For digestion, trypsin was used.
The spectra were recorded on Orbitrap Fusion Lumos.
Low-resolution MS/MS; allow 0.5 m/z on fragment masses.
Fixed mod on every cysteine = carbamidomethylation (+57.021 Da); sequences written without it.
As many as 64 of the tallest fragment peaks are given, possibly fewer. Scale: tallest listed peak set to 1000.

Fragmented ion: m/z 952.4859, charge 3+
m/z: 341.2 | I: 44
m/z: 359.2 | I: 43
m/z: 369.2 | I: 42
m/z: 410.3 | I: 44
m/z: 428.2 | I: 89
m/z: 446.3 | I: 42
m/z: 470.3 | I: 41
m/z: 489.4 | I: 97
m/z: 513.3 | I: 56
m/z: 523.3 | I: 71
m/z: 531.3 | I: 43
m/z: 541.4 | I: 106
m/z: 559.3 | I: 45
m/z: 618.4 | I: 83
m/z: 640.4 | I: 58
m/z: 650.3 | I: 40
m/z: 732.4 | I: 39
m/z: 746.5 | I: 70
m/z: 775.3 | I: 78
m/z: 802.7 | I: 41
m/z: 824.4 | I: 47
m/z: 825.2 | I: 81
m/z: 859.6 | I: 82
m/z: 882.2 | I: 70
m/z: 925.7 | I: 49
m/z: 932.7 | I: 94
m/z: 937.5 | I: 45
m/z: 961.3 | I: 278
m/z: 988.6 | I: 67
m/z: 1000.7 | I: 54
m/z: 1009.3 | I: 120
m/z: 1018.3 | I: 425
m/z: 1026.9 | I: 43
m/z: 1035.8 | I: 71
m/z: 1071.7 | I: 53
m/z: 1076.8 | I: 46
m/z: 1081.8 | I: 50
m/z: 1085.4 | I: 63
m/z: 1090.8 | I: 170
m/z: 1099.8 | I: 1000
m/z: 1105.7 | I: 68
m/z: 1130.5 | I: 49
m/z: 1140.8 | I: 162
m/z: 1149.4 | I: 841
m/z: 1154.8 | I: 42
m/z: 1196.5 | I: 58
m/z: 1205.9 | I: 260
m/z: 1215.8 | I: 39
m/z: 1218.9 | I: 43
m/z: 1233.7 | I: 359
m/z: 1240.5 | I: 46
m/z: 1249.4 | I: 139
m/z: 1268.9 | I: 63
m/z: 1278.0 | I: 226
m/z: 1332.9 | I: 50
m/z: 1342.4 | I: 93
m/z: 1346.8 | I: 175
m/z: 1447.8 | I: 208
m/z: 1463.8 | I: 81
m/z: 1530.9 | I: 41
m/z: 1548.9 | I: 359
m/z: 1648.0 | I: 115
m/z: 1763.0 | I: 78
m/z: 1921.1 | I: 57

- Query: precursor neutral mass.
  2854.436 Da = 3 × (m/z − 1.00728).

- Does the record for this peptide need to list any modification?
  No, nothing to report.

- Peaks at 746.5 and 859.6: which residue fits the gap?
  Subtraction gives 113.1, which matches the residue mass of leucine or isoleucine (L/I) (113.1).

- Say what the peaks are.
  y3 +WRK 489.4, y4 +E 618.4, y5 +K 746.5, y6 +L 859.6, y7 +E 988.6, y10 +SGT 1233.7, y11 +L 1346.8, y12 +T 1447.8, y13 +T 1548.9, y14 +V 1648.0, y14^2 824.4, y15 +D 1763.0, y15^2 882.2, y16^2 +T 932.7, y17 +G 1921.1, y17^2 961.3, y18^2 +N 1018.3, y19^2 +Y 1099.8, y20^2 +V 1149.4, y21^2 +I 1205.9, y22^2 +S 1249.4, y23^2 +G 1278.0, y24^2 +E 1342.4, b4 359.2, b5 +S 446.3, b6 +I 559.3, y8-H2O 1071.7, y10-H2O 1215.8, y13-H2O 1530.9, y18-H2O^2 1009.3, y19-H2O^2 1090.8, b4-H2O 341.2, b5-H2O 428.2, b6-H2O 541.4, b7-H2O 640.4, b19-H2O^2 925.7, a6 531.3

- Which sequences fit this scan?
  ATEGSIVYNGTDVTTLSGTELKEWRK
Chance of being right: 0.99

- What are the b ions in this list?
  b4, b5 and b6.